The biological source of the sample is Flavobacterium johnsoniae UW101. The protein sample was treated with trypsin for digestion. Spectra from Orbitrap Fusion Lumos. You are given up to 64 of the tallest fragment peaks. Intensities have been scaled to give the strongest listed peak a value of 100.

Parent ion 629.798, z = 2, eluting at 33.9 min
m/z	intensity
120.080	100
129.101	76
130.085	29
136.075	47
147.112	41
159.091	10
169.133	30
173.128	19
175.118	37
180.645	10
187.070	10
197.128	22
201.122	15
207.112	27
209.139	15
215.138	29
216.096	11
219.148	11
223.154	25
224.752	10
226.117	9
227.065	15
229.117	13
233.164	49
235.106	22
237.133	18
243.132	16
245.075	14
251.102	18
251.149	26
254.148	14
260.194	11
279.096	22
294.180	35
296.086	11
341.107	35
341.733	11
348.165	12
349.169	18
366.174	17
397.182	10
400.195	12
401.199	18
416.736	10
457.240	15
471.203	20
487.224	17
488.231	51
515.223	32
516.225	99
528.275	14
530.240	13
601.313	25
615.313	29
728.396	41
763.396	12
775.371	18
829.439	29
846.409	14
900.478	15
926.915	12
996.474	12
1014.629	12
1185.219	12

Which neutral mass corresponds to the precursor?
Neutral mass = 2 × (m/z − 1.00728) = 1257.581 Da.

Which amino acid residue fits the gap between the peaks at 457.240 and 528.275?
The spacing of 71.035 matches alanine (A), whose residue mass is 71.037.

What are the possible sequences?
1. EDNATLSAYFK (0.99)

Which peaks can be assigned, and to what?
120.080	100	immonium F
129.101	76	y1-H2O
130.085	29	y1-NH3
136.075	47	immonium Y
147.112	41	y1
159.091	10	n/a
169.133	30	n/a
173.128	19	n/a
175.118	37	n/a
180.645	10	n/a
187.070	10	n/a
197.128	22	n/a
201.122	15	n/a
207.112	27	n/a
209.139	15	n/a
215.138	29	n/a
216.096	11	n/a
219.148	11	n/a
223.154	25	n/a
224.752	10	n/a
226.117	9	n/a
227.065	15	b2-H2O
229.117	13	n/a
233.164	49	n/a
235.106	22	n/a
237.133	18	n/a
243.132	16	n/a
245.075	14	b2
251.102	18	n/a
251.149	26	n/a
254.148	14	n/a
260.194	11	n/a
279.096	22	n/a
294.180	35	y2
296.086	11	n/a
341.107	35	b3-H2O
341.733	11	n/a
348.165	12	n/a
349.169	18	n/a
366.174	17	n/a
397.182	10	n/a
400.195	12	n/a
401.199	18	n/a
416.736	10	n/a
457.240	15	y3
471.203	20	n/a
487.224	17	n/a
488.231	51	n/a
515.223	32	n/a
516.225	99	n/a
528.275	14	y4
530.240	13	n/a
601.313	25	n/a
615.313	29	y5
728.396	41	y6
763.396	12	n/a
775.371	18	n/a
829.439	29	y7
846.409	14	n/a
900.478	15	y8
926.915	12	n/a
996.474	12	n/a
1014.629	12	n/a
1185.219	12	n/a

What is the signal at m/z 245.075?
m/z 245.075 is labelled b2, which refers to the first 2 residues (ED), charge 1+.